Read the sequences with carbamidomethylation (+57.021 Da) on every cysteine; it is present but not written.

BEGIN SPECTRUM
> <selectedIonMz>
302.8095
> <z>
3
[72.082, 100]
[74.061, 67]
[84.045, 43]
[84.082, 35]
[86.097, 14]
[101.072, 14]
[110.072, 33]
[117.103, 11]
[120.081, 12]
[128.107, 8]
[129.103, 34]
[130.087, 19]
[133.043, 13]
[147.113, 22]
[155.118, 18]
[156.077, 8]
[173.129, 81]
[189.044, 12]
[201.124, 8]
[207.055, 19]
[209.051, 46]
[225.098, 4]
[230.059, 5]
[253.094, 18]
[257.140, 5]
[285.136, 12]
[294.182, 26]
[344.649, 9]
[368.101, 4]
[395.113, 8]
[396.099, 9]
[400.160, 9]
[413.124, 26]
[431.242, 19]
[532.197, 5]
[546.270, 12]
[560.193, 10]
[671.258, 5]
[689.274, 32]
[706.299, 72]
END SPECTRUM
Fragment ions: 147.113 = y(1), 74.061 = y(1)++, 294.182 = y(2), 431.242 = y(3), 546.270 = y(4), 706.299 = y(5), 201.124 = b(2), 129.103 = y(1)-H2O, 130.087 = y(1)-NH3, 689.274 = y(5)-NH3, 344.649 = y(5)-H2O++, 173.129 = a(2), 225.098 = int(DH-CO), 253.094 = int(DH), 257.140 = int(HF-CO), 285.136 = int(HF), 400.160 = int(DHF), 413.124 = int(CDH), 560.193 = int(CDHF), 72.082 = imm(V), 84.082 = imm(K-NH3), 110.072 = imm(H), 120.081 = imm(F), 133.043 = imm(C(cam))
Candidate: TVCDHFK - 99%
Modified residues: only the fixed ones | Calculated monoisotopic mass: 905.4065 Da | Explained intensity: 75% | Backbone bonds with an ion: 5 of 6 | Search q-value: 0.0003 | Measured neutral mass: 905.407 Da | Order taken from the database: T1-V2

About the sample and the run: Sample from Sordaria macrospora. Sample details: material: mycelium; medium: Sordaria Westergaard's medium with 50 nM biotin and 40 mg/L arginine; time: 4 days growth; treatment: biotin boost 10 µM, 30 min; extract: biotin affinity purification (Strep-Tactin). The protease used was trypsin. Spectra from Q Exactive HF. The software merged each recognised isotope cluster into one peak at charge 1.